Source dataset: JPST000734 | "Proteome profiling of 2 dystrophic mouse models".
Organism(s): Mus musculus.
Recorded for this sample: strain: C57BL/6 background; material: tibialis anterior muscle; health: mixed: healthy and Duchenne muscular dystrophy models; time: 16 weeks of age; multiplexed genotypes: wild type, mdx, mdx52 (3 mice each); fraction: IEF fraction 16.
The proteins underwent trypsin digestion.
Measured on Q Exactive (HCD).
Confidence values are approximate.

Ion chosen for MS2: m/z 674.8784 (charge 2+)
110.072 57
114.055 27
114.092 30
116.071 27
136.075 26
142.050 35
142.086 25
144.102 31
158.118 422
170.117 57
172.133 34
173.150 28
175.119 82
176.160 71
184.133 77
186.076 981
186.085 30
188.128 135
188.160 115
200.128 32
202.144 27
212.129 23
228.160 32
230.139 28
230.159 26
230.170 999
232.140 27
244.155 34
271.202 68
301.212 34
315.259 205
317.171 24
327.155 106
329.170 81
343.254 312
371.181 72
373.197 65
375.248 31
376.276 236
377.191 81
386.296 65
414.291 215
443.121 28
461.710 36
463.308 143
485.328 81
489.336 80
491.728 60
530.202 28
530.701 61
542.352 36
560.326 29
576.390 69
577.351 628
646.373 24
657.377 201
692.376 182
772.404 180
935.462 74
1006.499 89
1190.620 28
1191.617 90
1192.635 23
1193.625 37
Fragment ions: intact tag at 230.170, a1 at 315.259, b1 at 343.254, y1 at 376.276, a2 at 386.296, b2 at 414.291, y2 at 463.308, b3 at 485.328, b4 at 542.352, y3-NH3 at 560.326, y3 at 577.351, b5 at 657.377, y4 at 692.376, b6 at 772.404, y7 at 935.462, y8 at 1006.499
Top candidate: [TMT6plex]-LAAGDN[Deamidated]NSK[TMT6plex]
Certainty: high, 99%
Other possibilities: none close
Molecular formula: C51[13C]8H99N13[15N]2O20
Monoisotopic mass: 1347.7400 Da
Matched intensity: 50%
Measured neutral mass: 1347.742 Da